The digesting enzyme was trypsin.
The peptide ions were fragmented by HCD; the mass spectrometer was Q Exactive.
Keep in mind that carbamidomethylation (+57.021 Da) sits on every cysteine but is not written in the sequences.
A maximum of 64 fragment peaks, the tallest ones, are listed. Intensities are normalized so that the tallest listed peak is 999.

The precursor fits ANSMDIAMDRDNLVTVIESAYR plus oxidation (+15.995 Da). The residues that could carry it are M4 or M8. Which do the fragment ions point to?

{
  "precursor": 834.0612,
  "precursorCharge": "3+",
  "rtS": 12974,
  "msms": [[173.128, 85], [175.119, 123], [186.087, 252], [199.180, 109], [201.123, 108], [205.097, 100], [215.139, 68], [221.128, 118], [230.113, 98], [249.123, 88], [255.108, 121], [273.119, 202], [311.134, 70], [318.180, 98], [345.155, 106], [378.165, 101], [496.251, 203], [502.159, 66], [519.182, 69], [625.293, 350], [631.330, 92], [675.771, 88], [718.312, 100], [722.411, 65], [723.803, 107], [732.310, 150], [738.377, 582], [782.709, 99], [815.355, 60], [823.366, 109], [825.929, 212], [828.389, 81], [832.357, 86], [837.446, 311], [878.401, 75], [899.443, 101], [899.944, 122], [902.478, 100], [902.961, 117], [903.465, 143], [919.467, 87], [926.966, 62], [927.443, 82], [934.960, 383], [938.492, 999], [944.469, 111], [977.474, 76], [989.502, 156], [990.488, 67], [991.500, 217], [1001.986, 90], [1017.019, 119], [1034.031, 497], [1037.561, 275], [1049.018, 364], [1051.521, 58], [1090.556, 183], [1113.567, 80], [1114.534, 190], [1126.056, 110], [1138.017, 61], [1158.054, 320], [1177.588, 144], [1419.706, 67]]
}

So it is M8: ANSMDIAM[Oxidation]DRDNLVTVIESAYR. The observation of y16^2 at 934.960, y17^2 at 991.500 and y18^2 at 1049.018 is consistent with M8 and inconsistent with M4.

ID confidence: very strong
Fragment matches: 173.128 (internal VT-CO) | 175.119 (y1) | 186.087 (b2) | 201.123 (internal VT) | 255.108 (b3-H2O) | 273.119 (b3) | 496.251 (y4) | 502.159 (b5-NH3) | 519.182 (b5) | 625.293 (y5) | 675.771 (b12^2) | 723.803 (b13-NH3^2) | 732.310 (b13^2) | 738.377 (y6) | 823.366 (b15-H2O^2) | 825.929 (y14^2) | 828.389 (precursor-NH3^3) | 837.446 (y7) | 899.443 (y15^2) | 899.944 (y15^2 13C) | 902.961 (y16-CH4SO^2) | 903.465 (y16-CH4SO^2 13C) | 934.960 (y16^2) | 938.492 (y8) | 991.500 (y17^2) | 1017.019 (y18-CH4SO^2) | 1037.561 (y9) | 1049.018 (y18^2) | 1114.534 (y19^2) | 1126.056 (y20-CH4SO^2) | 1158.054 (y20^2)